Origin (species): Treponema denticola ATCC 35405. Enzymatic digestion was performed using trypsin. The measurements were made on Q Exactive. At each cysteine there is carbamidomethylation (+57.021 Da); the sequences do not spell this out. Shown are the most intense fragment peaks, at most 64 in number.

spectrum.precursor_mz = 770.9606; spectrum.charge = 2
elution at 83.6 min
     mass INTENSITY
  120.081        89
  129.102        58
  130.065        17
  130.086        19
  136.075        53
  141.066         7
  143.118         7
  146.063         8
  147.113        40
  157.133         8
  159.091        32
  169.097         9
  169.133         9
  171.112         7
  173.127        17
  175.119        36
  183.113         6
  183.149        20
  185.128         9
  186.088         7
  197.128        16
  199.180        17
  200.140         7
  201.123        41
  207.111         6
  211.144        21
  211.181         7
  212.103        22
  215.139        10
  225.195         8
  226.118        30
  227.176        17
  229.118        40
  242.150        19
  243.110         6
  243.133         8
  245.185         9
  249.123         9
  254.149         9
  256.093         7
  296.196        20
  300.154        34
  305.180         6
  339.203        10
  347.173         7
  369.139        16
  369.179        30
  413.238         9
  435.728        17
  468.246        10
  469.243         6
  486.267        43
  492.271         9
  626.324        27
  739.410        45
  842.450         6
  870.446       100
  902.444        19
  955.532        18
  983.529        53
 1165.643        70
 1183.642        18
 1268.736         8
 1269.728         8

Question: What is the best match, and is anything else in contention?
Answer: GIRPSDIMLLSILL (99%)

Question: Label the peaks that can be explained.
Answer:
b8	870.446
b11-18	1165.643
b9	983.529
b7	739.410
b6	626.324
a9	955.532
b11	1183.642
b8^2+	435.728
y2-18	227.176
b9^2+	492.271
y2	245.185
b2	171.112
a2	143.118
a8	842.450

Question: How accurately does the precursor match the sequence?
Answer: The theoretical value, m/z 770.9602, yields a relative error of +0.5 ppm.

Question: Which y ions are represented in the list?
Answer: y2.

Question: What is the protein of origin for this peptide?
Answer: tRNA uridine 5-carboxymethylaminomethyl modification enzyme MnmG (mnmG, Q73PH1), residues 615 to 628.

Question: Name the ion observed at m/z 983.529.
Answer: The peak at m/z 983.529 is assigned to b9, which represents the first 9 residues (GIRPSDIML), charge 1+.